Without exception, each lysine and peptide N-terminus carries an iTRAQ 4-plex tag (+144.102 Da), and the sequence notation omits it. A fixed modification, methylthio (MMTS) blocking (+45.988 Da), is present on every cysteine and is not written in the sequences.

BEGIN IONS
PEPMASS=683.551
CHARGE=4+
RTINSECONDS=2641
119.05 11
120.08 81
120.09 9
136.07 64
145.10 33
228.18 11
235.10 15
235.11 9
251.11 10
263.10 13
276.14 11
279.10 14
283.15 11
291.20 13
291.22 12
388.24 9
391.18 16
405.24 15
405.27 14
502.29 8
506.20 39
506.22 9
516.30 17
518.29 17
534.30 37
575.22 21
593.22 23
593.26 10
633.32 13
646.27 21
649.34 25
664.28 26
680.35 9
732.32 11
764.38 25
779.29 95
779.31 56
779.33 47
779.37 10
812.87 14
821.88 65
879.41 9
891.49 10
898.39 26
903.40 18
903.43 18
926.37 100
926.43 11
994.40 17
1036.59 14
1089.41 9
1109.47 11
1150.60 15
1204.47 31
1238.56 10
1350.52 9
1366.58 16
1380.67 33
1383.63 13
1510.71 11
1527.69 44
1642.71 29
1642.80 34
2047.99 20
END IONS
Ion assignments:
- internal YD-CO, 251.11
- b1, 276.14
- internal YD, 279.10
- y1, 291.22
- b2, 391.18
- b3, 506.20
- y3-H2O, 516.30
- y6^2, 518.29
- y3, 534.30
- b4-H2O, 575.22
- y8^2, 633.32
- b5-H2O, 646.27
- b5, 664.28
- b6, 779.29
- y11-H2O^2, 812.87
- y11^2, 821.88
- y12^2, 903.40
- b7, 926.37
- y7, 1150.60
- b9, 1204.47
- y9, 1380.67
- y10-NH3, 1510.71
- y10, 1527.69
- y11, 1642.71
Proposed sequence: MDDSADFYDFDDDNKDENK (prob. 0.99)
Modified residues: only the fixed ones | Calculated mass: 2730.1605 Da | Explained intensity: 48% | Bond coverage: 14 of 18 | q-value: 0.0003 | Order not fixed by the main ion series: S4-A5, N14-D16, E17-N18

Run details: Material from Arabidopsis thaliana was analysed. Conditions of this sample: material: root; fraction: SCX fraction 48. Protease for the digest: trypsin. These spectra were measured on TripleTOF 5600.